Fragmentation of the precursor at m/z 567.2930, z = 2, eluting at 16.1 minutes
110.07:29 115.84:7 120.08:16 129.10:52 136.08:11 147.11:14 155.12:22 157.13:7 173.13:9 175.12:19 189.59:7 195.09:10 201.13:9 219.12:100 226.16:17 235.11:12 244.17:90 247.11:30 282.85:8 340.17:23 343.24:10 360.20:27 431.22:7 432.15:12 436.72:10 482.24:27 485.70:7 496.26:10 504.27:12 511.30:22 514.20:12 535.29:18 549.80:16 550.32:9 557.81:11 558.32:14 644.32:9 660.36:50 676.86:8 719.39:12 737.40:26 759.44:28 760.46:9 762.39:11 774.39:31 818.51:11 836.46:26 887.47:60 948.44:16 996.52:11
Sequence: M(ox)VINGEMVPK (prob. 99%)
Mods: oxidation on M1
Chemical formula: C48H84N12O15S2
Explained intensity: 42%
Cleavages seen: 5 of 9
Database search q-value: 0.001
Species: Acididesulfobacillus acetoxydans
Order not fixed by the main ion series: M1-V2, N4-M7
Fragment annotation: y1-H2O at 129.10, y1 at 147.11, a2 at 219.12, y2-H2O at 226.16, y2 at 244.17, b2 at 247.11, y3 at 343.24, b3 at 360.20, y7 at 774.39, y8 at 887.47

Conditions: organism=Acididesulfobacillus acetoxydans. Conditions of this sample: strain: DSM 29876; material: cells; medium: anoxic basal medium with glycerol and yeast extract; time: mid-exponential phase; treatment: sulfate as electron acceptor (20 mM sulfate). Protease for the digest: trypsin. Instrument: Orbitrap Exploris 480, HCD.